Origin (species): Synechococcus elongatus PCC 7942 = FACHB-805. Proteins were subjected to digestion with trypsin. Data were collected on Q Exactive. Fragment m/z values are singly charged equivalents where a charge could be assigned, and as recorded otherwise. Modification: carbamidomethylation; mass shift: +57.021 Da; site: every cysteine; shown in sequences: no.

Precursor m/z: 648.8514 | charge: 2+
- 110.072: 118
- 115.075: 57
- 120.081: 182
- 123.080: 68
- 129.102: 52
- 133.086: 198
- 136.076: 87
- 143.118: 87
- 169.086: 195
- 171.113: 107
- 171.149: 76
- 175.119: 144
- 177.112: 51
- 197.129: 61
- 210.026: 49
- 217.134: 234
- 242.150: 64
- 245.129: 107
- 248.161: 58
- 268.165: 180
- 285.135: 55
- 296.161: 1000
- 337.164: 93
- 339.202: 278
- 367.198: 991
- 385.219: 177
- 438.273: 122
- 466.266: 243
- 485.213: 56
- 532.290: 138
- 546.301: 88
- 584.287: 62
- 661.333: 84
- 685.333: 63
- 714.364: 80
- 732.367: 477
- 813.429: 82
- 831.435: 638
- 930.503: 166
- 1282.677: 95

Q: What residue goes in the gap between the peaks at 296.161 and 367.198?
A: It works out to 71.037, which fits alanine (A) (residue mass 71.037).

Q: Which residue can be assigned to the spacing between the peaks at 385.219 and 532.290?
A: Between the peaks lies a gap of 147.071, matching phenylalanine (F), for which the residue mass is 147.068.

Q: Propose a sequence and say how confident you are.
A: [Gln->pyro-Glu]-QLAAVVAEFHTK
Certainty: very high

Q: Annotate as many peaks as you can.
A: 110.072: imm H, 120.081: imm F, 129.102: y(1)-H2O, 143.118: internal AV-CO, 171.113: internal AV, 197.129: a(2), 242.150: internal AAV, 248.161: y(2), 268.165: a(3), 285.135: internal FH, 296.161: b(3), 339.202: a(4), 367.198: b(4), 385.219: y(3), 438.273: a(5), 466.266: b(5), 485.213: internal AEFH, 532.290: y(4), 661.333: y(5), 714.364: y(6)-H2O, 732.367: y(6), 813.429: y(7)-H2O, 831.435: y(7), 930.503: y(8)

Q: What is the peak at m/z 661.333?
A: The signal at m/z 661.333 corresponds to y(5), namely the last 5 residues (EFHTK), charge 1+.

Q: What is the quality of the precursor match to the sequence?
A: The m/z calculates to 648.8510, so the error is +0.7 ppm.

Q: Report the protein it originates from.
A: Gluconokinase (Synpcc7942_0148, Q31RY9), residues 136 to 147; the same sequence is also encoded elsewhere (other genes: 1).

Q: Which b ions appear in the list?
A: b3, b4 and b5.